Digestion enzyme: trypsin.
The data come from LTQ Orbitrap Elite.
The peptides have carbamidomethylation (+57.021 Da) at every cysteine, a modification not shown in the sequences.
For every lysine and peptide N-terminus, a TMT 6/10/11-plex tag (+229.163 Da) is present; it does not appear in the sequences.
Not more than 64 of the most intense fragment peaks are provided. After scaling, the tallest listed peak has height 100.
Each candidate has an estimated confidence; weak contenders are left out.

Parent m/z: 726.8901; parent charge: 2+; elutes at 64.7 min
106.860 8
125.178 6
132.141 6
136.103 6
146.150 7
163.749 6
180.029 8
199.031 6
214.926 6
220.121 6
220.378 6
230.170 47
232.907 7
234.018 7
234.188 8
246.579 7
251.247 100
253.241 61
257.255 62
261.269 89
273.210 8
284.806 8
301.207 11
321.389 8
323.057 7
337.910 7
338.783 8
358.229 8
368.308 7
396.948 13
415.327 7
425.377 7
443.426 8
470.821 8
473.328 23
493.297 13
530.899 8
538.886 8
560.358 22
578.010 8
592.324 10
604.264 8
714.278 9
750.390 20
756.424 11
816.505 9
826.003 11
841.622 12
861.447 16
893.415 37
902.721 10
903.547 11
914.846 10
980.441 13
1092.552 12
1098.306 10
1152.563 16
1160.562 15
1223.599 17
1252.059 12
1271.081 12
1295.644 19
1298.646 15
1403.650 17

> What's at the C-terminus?
The residue is lysine (K).

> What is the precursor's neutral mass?
Multiplying (m/z − 1.00728) by 2 gives a neutral mass of 1451.766 Da.

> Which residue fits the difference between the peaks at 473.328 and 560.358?
The match is serine (S): gap 87.030, residue mass 87.032.

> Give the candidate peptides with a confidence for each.
AGYAGEDSPK (98%)

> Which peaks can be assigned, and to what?
tag ion 230.170, b7 893.415, y2 473.328, y3 560.358, y9 1152.563, y6 861.447, b8 980.441, a3 493.297, b1 301.207, b4 592.324, a1 273.210, b2 358.229

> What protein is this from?
Actin-like protein 6B (MGAL_10B069626, A0A8B6DXA6), residues 25 to 34.

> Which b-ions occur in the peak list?
b1, b2, b4, b7 and b8.